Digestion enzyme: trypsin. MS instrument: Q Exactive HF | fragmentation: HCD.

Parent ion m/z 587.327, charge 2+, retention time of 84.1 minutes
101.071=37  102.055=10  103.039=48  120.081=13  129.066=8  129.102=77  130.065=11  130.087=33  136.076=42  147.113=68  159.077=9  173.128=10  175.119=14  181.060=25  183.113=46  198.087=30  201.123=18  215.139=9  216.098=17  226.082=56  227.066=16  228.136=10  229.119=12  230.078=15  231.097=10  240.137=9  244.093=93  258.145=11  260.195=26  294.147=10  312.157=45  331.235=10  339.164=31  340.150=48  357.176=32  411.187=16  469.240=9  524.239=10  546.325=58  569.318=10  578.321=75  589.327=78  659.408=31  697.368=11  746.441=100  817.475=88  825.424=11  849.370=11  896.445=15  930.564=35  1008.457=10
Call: QDIASISQALK (very high)
PTMs: none
Cleavages seen: 8 of 10
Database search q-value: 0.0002
Residues the ladder does not order: Q1-D2, S7-Q8
Explained peaks: 746.441: y7; 244.093: b2; 817.475: y8; 129.102: y1-H2O; 578.321: precursor-H2O^2; 147.113: y1; 546.325: y5; 226.082: b2-H2O; 340.150: b3-NH3; 183.113: int. SI-H2O; 101.071: a1; 930.564: y9; 130.087: y1-NH3; 357.176: b3; 659.408: y6; 339.164: b3-H2O; 260.195: y2; 201.123: int. SI; 216.098: a2; 227.066: b2-NH3; 411.187: b4-NH3; 896.445: b9-H2O; 229.119: int. DI; 173.128: int. SI-CO; 331.235: y3; 159.077: int. AS